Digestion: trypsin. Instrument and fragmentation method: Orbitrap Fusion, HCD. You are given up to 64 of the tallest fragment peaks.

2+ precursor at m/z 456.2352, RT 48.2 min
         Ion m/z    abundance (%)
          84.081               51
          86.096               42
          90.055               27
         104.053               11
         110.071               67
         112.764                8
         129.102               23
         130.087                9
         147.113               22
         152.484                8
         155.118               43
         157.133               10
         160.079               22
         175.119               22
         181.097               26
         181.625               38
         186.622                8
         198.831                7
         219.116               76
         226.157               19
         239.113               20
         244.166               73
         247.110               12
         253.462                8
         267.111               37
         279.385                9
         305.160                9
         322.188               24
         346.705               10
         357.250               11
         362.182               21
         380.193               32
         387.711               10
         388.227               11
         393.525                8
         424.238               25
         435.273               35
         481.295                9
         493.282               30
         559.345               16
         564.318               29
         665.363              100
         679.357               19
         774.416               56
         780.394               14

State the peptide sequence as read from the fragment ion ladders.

Precursor: m/z 456.2352; charge: 2+; neutral mass: 910.456 Da.

The y ladder begins at 19.018 (water plus a proton) and is read from the C-terminus:
y1 175.119: +156.101 = R
y2 322.188: +147.069 = F
y3 435.273: +113.085 = L/I
y4 564.318: +129.045 = E
y5 665.363: +101.045 = T
Whole peptide (MH+) minus the last y ion: 246.10 = a gap that may be M(+15.99) + V (this step gives no order)

The steps fix {246.10}TELFR, where a mass stands for residues that they leave open. Each L may be isoleucine.

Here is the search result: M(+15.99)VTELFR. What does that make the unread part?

246.10 = M(+15.99)V (calculated 246.104)
Its calculated mass is 910.458 Da, and the precursor gives 910.456.

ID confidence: high
Annotation: {"86.096": "immonium L/I", "104.053": "immonium M", "175.119": "y1", "219.116": "a2", "247.110": "b2", "305.160": "y2-NH3", "322.188": "y2", "424.238": "p-CH4SO 2+", "435.273": "y3", "564.318": "y4", "665.363": "y5"}